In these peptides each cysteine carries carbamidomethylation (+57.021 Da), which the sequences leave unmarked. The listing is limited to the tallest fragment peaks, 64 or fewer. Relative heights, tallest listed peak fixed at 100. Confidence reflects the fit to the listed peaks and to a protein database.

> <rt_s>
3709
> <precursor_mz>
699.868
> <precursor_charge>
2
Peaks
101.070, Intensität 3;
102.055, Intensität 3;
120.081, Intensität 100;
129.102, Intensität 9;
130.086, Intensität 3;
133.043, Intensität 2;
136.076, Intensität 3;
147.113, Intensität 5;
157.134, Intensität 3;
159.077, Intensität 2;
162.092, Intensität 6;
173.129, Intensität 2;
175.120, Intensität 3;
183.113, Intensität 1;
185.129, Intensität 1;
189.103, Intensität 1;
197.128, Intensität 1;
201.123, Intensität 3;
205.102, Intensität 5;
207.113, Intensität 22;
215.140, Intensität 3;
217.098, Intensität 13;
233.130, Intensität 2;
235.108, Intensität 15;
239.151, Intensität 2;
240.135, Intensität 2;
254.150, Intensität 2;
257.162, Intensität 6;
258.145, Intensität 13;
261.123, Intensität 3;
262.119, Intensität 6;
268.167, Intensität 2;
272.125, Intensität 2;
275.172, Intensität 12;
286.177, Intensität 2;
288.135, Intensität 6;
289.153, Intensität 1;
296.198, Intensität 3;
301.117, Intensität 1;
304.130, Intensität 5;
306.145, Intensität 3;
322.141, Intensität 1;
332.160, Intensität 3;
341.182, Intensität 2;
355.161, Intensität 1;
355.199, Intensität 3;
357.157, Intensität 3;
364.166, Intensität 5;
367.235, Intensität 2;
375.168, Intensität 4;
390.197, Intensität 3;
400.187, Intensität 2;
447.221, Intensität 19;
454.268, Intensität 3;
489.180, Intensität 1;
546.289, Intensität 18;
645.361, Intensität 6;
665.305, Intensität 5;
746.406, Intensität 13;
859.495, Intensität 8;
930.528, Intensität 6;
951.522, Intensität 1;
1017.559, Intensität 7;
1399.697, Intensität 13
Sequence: FSFSALTVVGDQK (0.99)
Modified residues: none; Intensity explained: 79%; Observed mass: 1397.721 Da; Stretches of unproven order: F1-S2
Annotation: 101.070 [imm. Q]; 120.081 [imm. F]; 129.102 [y1-H2O]; 130.086 [y1-NH3]; 147.113 [y1]; 157.134 [internal AL-CO]; 159.077 [internal SA]; 173.129 [internal TV-CO]; 183.113 [internal TV-H2O]; 185.129 [internal AL]; 197.128 [internal LT-H2O]; 201.123 [internal TV]; 207.113 [a2]; 215.140 [internal LT]; 217.098 [b2-H2O]; 235.108 [b2]; 257.162 [y2-H2O]; 258.145 [y2-NH3]; 268.167 [internal ALT-H2O]; 272.125 [internal VGD]; 275.172 [y2]; 286.177 [internal ALT]; 288.135 [internal FSA-H2O]; 301.117 [internal GDQ]; 304.130 [internal SFS-H2O]; 306.145 [internal FSA]; 322.141 [internal SFS]; 364.166 [b3-H2O]; 390.197 [y3]; 447.221 [y4]; 546.289 [y5]; 645.361 [y6]; 746.406 [y7]; 859.495 [y8]; 930.528 [y9]; 1017.559 [y10]

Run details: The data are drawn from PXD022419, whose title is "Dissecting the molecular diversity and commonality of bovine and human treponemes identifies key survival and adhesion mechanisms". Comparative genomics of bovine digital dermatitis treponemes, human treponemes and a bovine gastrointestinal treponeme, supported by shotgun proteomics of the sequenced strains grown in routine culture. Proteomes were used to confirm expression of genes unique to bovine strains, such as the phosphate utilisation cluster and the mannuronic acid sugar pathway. Sample details: material: cell pellet. Protease for the digest: trypsin. For these measurements the instrument was Q Exactive.